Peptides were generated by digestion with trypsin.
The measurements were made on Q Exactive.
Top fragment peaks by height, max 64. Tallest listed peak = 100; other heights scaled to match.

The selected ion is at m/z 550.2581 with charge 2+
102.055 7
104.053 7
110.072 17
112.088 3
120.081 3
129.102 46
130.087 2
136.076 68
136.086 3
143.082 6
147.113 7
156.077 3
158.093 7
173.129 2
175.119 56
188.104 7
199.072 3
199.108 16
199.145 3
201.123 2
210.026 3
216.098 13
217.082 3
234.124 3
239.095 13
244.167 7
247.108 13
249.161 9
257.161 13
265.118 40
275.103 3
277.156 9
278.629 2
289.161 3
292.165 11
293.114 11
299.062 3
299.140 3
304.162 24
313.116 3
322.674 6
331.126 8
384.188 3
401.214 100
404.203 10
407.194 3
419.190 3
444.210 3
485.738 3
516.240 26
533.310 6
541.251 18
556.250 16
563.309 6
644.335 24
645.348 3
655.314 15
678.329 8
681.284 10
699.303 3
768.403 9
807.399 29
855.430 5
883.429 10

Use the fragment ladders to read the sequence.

The precursor has m/z 550.2581 and charge 2+, which gives a neutral mass of 1098.502 Da.

y ladder (C-terminus first), start = water + proton (19.018):
y1 175.119: +156.101 = R
y2 304.162: +129.043 = E
y3 401.214: +97.052 = P
y4 516.240: +115.026 = D
y5 644.335: +128.095 = K
y6 807.399: +163.064 = Y
Subtracting the last y ion from MH+: 292.11 = maybe E + Y; order not shown

b-ion ladder, read starting at the N-terminus, from a single proton (1.007):
b2 293.114: +292.107 = maybe E + Y; order not shown
b? 699.303: +406.189 = an open gap
Difference between MH+ less water and the last b ion: 382.20 = an open gap

Combined: [gap 292.107]YKDPER. These steps give only the mass of each gap.

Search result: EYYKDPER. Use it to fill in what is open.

- EY: calculated 292.106, observed 292.107
Calculated mass 1098.498 Da; observed 1098.502 Da.

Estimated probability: 99%
Peak annotations:
mz,ion
175.119,y1
304.162,y2
401.214,y3
516.240,y4
644.335,y5
322.674,y5++
807.399,y6
404.203,y6++
485.738,y7++
293.114,b2
699.303,b5
158.093,y1-NH3
384.188,y3-NH3
275.103,b2-H2O
681.284,b5-H2O
102.055,a1
265.118,a2
541.251,parent-H2O++
292.165,int(YK)
407.194,int(YKD)
112.088,Imm-R-NH3
136.076,Imm-Y